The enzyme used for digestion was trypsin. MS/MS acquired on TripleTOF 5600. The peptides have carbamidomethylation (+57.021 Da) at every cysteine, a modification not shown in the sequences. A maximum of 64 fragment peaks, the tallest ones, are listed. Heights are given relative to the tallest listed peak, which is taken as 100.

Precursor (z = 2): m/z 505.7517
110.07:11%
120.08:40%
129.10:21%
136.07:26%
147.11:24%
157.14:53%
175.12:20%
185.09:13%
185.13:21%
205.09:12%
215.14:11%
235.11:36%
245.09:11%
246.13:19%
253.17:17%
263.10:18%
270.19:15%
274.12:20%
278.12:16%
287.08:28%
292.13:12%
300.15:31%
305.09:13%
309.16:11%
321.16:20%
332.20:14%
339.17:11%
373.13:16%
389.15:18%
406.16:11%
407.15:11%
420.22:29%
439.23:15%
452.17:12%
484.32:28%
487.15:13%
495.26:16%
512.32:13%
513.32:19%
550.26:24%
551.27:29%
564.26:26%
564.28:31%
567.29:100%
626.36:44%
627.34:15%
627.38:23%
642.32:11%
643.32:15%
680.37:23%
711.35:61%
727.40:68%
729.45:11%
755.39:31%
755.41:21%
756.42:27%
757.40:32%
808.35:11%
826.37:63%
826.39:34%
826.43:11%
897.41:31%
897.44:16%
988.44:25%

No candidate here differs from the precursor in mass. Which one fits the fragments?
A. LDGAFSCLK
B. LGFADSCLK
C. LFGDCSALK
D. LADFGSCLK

Option D: LADFGSCLK.

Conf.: 99%
Fragment matches:
mz,ion
826.37,y7
711.35,y6
157.14,a2
120.08,imm. F
300.15,b3
564.28,y5
897.41,y8
420.22,y3
147.11,y1
129.10,y1-H2O
185.13,b2
305.09,internal GSC
808.35,y7-H2O